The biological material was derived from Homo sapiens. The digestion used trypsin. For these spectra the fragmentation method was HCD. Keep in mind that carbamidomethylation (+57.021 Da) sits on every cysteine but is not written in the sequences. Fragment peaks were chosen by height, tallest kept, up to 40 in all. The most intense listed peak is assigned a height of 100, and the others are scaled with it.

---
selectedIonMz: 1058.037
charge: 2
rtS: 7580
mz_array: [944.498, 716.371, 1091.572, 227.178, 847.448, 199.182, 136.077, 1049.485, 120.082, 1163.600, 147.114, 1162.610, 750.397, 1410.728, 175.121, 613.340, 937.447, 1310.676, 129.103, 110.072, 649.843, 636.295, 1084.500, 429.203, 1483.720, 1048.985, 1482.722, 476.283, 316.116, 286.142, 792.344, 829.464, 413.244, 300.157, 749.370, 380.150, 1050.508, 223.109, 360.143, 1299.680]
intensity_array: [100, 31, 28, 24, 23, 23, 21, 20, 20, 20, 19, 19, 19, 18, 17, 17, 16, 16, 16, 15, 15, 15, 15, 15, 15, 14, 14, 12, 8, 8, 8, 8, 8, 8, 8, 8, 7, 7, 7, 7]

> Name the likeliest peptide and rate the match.
LLADEYTFAFPPHHDTIK (confident, 99%)

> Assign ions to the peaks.
147.114: y(1)
613.340: y(5)
750.397: y(6)
847.448: y(7)
944.498: y(8)
1091.572: y(9)
1162.610: y(10)
1410.728: y(12)
227.178: b(2)
413.244: b(4)
129.103: y(1)-H2O
199.182: a(2)
300.157: internal-LAD
316.116: internal-ADE
429.203: internal-LADE
110.072: imm H
120.082: imm F
136.077: imm Y

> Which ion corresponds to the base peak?
Peak m/z 944.498 -> y(8): the last 8 residues (PPHHDTIK), charge 1+.

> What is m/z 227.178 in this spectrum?
The ion at m/z 227.178 is b(2), corresponding to the first 2 residues (LL), charge 1+.

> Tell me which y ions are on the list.
y1, y5, y6, y7, y8, y9, y10 and y12.

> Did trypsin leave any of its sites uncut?
No missed cleavages.